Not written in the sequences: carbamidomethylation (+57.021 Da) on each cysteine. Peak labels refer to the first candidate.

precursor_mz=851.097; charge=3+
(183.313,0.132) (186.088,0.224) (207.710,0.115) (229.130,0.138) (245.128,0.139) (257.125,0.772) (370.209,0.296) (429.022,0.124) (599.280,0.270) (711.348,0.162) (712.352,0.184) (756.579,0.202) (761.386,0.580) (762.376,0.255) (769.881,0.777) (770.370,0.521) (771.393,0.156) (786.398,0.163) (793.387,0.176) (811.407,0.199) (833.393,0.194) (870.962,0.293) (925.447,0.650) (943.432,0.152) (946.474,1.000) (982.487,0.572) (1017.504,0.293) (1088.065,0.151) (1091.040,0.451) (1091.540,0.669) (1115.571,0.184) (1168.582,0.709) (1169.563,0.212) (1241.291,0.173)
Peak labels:
- y5, 599.28
- y8 +PHI, 946.47
- y16^2+, 925.45
- y18^2+ +AL, 1017.50
- y19^2+ +F, 1091.04
- b2 +NA, 186.09
- b3 +A, 257.13
- b4 +L, 370.21
- y2-NH3, 245.13
- a3, 229.13
- y19^2+ isotope, 1091.54
Shortlist:
1) NAALFALGQFSENLQPHISSYSR via the M+1 peak 90%
Modifications: none; Elemental formula: C114H172N32O35; Matched intensity: 43%; Bond coverage: 7 of 22; Taxon: Homo sapiens; Neutral mass: 2550.269 Da (M+1 peak)

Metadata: Species sampled: Homo sapiens. Conditions of this sample: strain: U2OS; treatment: untreated; time: 0 h; extract: His10-SUMO-2 conjugate purification (denaturing). The digest was prepared with trypsin. Fragmentation method: HCD.